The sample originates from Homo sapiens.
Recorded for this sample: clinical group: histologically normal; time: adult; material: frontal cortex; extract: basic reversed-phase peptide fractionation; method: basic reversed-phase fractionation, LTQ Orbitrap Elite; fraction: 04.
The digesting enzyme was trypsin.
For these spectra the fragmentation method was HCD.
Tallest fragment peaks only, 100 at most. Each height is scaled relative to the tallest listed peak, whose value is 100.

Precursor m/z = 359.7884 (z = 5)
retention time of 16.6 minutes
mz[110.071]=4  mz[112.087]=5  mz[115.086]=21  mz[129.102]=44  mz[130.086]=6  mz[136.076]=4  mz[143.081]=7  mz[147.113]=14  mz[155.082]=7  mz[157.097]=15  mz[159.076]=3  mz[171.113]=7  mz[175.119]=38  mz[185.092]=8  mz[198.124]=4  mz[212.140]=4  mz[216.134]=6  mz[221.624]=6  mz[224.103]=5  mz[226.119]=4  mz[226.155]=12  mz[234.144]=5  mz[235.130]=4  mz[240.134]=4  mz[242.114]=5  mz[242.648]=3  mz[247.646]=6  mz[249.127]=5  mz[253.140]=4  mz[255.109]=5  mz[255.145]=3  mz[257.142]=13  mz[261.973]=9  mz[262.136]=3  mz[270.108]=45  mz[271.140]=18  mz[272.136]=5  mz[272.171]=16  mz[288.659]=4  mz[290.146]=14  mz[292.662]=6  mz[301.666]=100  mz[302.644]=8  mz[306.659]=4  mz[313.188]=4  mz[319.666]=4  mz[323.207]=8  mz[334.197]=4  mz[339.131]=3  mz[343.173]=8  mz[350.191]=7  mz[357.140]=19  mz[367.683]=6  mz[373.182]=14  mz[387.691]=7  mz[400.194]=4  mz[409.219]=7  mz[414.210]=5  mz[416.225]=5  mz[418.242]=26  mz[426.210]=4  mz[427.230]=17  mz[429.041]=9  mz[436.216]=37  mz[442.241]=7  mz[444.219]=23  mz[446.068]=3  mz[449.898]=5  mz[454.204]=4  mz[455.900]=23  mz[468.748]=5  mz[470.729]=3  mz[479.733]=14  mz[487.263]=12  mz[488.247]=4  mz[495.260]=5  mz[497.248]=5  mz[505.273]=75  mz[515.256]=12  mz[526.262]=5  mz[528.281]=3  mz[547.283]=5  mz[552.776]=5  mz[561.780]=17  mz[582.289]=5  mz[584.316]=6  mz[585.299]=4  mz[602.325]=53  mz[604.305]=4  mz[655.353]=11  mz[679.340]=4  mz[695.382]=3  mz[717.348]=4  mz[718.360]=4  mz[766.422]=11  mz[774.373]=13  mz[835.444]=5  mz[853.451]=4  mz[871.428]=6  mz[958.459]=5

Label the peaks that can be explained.
ion	m/z
R-NH3 immonium	112.087
a2	115.086
b2	143.081
internal-PG	155.082
internal-SP-CO	157.097
y1	175.119
internal-SP	185.092
internal-KS-H2O	198.124
internal-KS	216.134
internal-SPG-H2O	224.103
internal-PK	226.155
internal-SPG	242.114
b5-H2O++	249.127
y4++	253.140
internal-PGD	270.108
y2-H2O	272.136
y2	290.146
y5-H2O++	292.662
y5++	301.666
b6++	306.659
internal-PKS	313.188
internal-PPK	323.207
internal-AN(deam)R	343.173
internal-SPGD	357.140
internal-N(deam)RT	373.182
y7++	387.691
b4	414.210
y3	418.242
y8++	436.216
internal-AN(deam)RT	444.219
y9-H2O++	470.729
y9++	479.733
y4-H2O	487.263
y4-NH3	488.247
b5-H2O	497.248
y4	505.273
b5	515.256
internal-PKSPGD	582.289
y5-H2O	584.316
y5-NH3	585.299
y5	602.325
y6	717.348
y7	774.373
y8	871.428
y9	958.459

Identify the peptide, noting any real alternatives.
AAN(deam)RTPPKSPGDPSKDR
Confidence in the match: 99%

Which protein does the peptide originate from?
Tubulin polymerization-promoting protein (TPPP, O94811), residues 10 to 26.

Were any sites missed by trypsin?
missed=3; after R4, K8 and K15.

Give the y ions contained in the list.
y1, y2, y3, y4, y5, y6, y7, y8 and y9.

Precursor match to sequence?
Calculated m/z 359.7877 implies an error of +2.0 ppm.